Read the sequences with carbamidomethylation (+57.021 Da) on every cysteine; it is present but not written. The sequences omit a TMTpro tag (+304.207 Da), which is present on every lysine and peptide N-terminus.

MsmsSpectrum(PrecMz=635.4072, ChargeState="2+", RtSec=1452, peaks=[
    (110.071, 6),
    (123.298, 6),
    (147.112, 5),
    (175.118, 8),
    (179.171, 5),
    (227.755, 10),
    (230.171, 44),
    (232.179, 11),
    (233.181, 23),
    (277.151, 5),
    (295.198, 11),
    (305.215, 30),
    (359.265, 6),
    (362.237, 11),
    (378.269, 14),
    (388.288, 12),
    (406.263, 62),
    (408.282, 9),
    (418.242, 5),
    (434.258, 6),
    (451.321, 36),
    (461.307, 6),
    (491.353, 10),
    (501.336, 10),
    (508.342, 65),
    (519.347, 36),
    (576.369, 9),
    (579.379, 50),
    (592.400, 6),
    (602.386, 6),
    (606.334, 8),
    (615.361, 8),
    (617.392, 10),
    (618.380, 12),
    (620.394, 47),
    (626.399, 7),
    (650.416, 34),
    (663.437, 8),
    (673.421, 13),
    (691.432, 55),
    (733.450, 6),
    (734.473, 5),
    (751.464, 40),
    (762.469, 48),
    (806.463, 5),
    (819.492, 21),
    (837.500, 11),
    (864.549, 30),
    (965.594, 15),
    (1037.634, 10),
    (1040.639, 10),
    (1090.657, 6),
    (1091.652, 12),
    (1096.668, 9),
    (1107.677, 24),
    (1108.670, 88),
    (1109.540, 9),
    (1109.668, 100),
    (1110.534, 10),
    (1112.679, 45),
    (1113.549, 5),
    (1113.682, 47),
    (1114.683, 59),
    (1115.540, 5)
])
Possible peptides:
* TLTAAGK: high, 99%
Formula: C44[13C]14H102N10[15N]4O16
Precursor error: +3.9 ppm
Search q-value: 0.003
Source protein: ATP synthase F(1) complex subunit gamma, mitochondrial (ATP5F1C, P36542)
Position in protein: 120-126
Protein's organism: Homo sapiens
Precursor neutral mass: 1268.800 Da
Termini: one end was not made by the enzyme
Residues the ladder does not order: none
Annotated peaks:
| m/z | ion |
|---|---|
| 451.321 | y1+ |
| 508.342 | y2+ |
| 579.379 | y3+ |
| 650.416 | y4+ |
| 751.464 | y5+ |
| 864.549 | y6+ |
| 406.263 | b1+ |
| 519.347 | b2+ |
| 620.394 | b3+ |
| 691.432 | b4+ |
| 762.469 | b5+ |
| 819.492 | b6+ |
| 733.450 | y5-H2O+ |
| 501.336 | b2-H2O+ |
| 602.386 | b3-H2O+ |
| 673.421 | b4-H2O+ |
| 378.269 | a1+ |
| 491.353 | a2+ |
| 592.400 | a3+ |
| 663.437 | a4+ |
| 734.473 | a5+ |
| 626.399 | parent-H2O++ |
| 305.215 | whole tag |

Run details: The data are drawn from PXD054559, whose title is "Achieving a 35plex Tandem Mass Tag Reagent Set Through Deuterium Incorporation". Sample organism: Homo sapiens. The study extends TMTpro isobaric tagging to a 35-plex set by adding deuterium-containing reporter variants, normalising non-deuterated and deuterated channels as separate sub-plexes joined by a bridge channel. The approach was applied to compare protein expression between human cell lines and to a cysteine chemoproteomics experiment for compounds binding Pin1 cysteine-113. The sample: material: cells. Proteins were digested with trypsin. Which fragmentation method? HCD.